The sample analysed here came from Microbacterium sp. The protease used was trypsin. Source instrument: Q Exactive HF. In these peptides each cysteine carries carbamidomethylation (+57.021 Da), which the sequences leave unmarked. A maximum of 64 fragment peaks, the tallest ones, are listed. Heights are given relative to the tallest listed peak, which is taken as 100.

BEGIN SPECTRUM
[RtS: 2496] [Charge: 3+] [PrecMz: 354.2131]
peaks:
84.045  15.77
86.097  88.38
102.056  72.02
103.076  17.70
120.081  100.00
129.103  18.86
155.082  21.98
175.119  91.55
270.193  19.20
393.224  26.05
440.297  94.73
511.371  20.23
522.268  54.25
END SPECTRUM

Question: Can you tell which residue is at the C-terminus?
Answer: Arginine [R].

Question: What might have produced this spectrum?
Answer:
#1 RLLGVEAFR (confident, 99%)

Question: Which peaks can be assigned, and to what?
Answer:
* 175.119 = y1
* 393.224 = y3
* 522.268 = y4
* 270.193 = b2
* 440.297 = b4
* 84.045 = imm(E-18)
* 86.097 = imm(L/I)
* 102.056 = imm(E)
* 120.081 = imm(F)

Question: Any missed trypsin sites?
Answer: The missed-cleavage count is 1, with no cut after R1.

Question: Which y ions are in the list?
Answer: y1, y3 and y4.

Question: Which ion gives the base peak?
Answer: Assignment for m/z 120.081: imm(F), i.e. the immonium ion of phenylalanine.

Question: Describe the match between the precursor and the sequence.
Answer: Calculated m/z 354.2136 implies an error of -1.4 ppm.